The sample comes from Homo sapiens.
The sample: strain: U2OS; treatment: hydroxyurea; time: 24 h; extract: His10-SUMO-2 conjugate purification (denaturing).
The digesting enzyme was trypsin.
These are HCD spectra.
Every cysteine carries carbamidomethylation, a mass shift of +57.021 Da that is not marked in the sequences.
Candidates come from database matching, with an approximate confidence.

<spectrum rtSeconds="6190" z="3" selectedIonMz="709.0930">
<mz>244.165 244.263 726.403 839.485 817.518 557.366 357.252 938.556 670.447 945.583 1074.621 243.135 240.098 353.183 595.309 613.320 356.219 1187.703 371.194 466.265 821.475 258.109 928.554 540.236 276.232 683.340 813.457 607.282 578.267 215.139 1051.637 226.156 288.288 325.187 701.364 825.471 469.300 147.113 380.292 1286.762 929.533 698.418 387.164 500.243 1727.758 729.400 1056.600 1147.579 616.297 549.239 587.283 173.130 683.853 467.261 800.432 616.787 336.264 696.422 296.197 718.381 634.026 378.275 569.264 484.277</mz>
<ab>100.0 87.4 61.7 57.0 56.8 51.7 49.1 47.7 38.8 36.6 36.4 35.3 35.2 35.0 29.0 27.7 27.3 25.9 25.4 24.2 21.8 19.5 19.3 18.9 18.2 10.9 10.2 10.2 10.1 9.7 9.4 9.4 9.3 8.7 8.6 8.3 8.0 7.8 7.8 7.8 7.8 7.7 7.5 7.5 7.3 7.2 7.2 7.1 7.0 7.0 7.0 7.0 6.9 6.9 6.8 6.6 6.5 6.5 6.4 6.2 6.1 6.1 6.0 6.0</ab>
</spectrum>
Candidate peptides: {"EQILELLVLEQFLSILPK": "firm, 99%"}
Theoretical neutral mass: 2124.2446 Da; Mass error: +5.9 ppm; Explained intensity: 72%; Bond coverage: 15 of 17; Species: Homo sapiens; Precursor neutral mass: 2124.257 Da; Order not fixed by the main ion series: E1-Q2, S14-I15
Ions assigned: {"y1+": 147.11, "int. LE-CO": 215.14, "y2-H2O+": 226.16, "b2-H2O+": 240.10, "int. LE": 243.14, "y2+": 244.17, "b2+": 258.11, "b3-H2O+": 353.18, "int. ILE": 356.22, "y3+": 357.25, "b3+": 371.19, "b4-H2O+": 466.27, "int. ILEL": 469.30, "b4+": 484.28, "y5+": 557.37, "b5-H2O+": 595.31, "b5+": 613.32, "y6+": 670.45, "b6+": 726.40, "y7+": 817.52, "b7-H2O+": 821.48, "b7+": 839.49, "y8-NH3+": 928.55, "b8+": 938.56, "y8+": 945.58, "b9+": 1051.64, "y9-H2O+": 1056.60, "y9+": 1074.62, "y10+": 1187.70, "y11+": 1286.76}